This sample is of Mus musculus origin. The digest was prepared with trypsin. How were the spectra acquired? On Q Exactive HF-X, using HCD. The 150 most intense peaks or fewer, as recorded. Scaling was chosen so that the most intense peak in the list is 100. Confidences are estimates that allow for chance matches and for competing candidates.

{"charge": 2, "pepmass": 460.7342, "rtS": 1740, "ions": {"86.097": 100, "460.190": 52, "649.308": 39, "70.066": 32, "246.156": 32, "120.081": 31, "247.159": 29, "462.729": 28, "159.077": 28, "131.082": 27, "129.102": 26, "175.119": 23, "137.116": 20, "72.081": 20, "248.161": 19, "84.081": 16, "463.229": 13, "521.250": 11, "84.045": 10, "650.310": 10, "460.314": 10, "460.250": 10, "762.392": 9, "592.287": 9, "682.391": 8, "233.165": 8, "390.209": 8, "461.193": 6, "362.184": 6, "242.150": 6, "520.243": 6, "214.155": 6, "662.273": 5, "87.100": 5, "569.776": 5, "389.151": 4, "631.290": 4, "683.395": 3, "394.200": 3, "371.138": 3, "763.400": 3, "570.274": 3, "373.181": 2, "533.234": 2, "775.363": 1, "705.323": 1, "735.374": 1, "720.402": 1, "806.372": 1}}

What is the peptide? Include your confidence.
SALGAMSQR (prob. 0.99)

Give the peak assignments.
immonium Q-NH3	84.05
immonium L/I	86.10
immonium L/I iso1	87.10
a2	131.08
b2	159.08
y1	175.12
int(ALG)	242.15
y3-NH3	373.18
y3	390.21
y4	521.25
y5	592.29
y6	649.31
y6 iso1	650.31
y7	762.39
y7 iso1	763.40

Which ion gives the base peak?
Identity of m/z 86.097: immonium L/I - the immonium ion of leucine or isoleucine.

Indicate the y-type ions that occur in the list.
y1, y3, y4, y5, y6 and y7.